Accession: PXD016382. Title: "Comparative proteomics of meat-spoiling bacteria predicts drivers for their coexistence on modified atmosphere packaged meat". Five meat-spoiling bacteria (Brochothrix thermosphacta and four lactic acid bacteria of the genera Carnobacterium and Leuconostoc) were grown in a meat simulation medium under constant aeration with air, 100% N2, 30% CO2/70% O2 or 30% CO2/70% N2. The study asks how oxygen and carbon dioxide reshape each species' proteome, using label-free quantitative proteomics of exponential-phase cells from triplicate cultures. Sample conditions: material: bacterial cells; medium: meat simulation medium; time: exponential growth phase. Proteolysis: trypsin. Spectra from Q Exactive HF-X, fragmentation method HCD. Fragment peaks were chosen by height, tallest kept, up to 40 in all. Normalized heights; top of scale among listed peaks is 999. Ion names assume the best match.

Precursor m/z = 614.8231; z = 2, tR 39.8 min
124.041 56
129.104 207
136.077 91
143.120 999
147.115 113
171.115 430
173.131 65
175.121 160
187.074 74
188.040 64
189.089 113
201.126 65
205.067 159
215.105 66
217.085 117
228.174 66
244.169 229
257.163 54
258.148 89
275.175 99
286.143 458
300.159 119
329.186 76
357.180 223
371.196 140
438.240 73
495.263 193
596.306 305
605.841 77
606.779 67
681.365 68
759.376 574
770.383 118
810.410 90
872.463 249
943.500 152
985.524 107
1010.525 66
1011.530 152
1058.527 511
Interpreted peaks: 147.12 (y1) | 275.18 (y2) | 438.24 (y3) | 495.26 (y4) | 596.31 (y5) | 759.38 (y6) | 872.46 (y7) | 943.50 (y8) | 1058.53 (y9) | 171.12 (b2) | 286.14 (b3) | 357.18 (b4) | 129.10 (y1-H2O) | 257.16 (y2-H2O) | 143.12 (a2) | 258.15 (a3) | 329.19 (a4) | 187.07 (int DA) | 215.11 (int VD) | 300.16 (int DAL) | 136.08 (immonium Y)
Potential peptides:
- AVDALYTGYQK (0.99)
Mass error: +14.7 ppm
Bond coverage: 9 of 10
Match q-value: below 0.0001